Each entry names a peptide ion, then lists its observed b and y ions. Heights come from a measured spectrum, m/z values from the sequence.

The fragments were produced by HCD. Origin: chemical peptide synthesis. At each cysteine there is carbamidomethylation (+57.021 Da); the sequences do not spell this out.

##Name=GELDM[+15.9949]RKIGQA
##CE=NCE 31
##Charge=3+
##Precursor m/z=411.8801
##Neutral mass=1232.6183
       m/z  Abund (%)        ion
================================
   187.071        100         b2
   218.114         11         y2
   336.711          9      y6^2+
   388.219         10         y4
   410.229         74      y7^2+
   467.742         52      y8^2+
   524.284         54      y9^2+
//

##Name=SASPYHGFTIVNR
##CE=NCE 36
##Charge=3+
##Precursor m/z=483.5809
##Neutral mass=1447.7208
       m/z  Abund (%)        ion
================================
   159.076         49         b2
   175.119         15         y1
   194.619          1      y3^2+
   246.108          4         b3
   289.162         11         y2
   343.161          2         b4
   388.230         32         y3
   472.259         49      y8^2+
   501.314         15         y4
   506.225          1         b5
   553.791          5      y9^2+
   602.362         24         y5
   645.833          5     y11^2+
   749.430         21         y6
   806.452        100         y7
   943.511         33         y8
  1106.574         13         y9
//

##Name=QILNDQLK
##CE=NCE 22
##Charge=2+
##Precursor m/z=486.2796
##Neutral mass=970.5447
       m/z  Abund (%)        ion
================================
   147.113         24         y1
   242.150         55         b2
   260.197          9         y2
   355.234          8         b3
   365.708         56      y6^2+
   388.255         14         y3
   422.250          2      y7^2+
   503.282         33         y4
   584.304          4         b5
   617.325         93         y5
   730.409        100         y6
   825.446          3         b7
   843.493          4         y7
//

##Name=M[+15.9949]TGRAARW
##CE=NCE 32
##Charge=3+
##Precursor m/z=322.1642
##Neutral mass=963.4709
       m/z  Abund (%)        ion
================================
   205.097          7         y1
   358.701        100      y6^2+
   361.198         13         y2
   409.225         11      y7^2+
   432.235         18         y3
   503.272         26         y4
//

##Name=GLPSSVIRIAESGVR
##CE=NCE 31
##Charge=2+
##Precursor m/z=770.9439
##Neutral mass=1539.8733
       m/z  Abund (%)        ion
================================
   171.113          6         b2
   175.119         55         y1
   418.241        100         y4
   618.321          9         y6
   685.891         42     y13^2+
   731.405         20         y7
   810.483          9         b8
  1123.647         60        b11
  1366.769         25        b14
//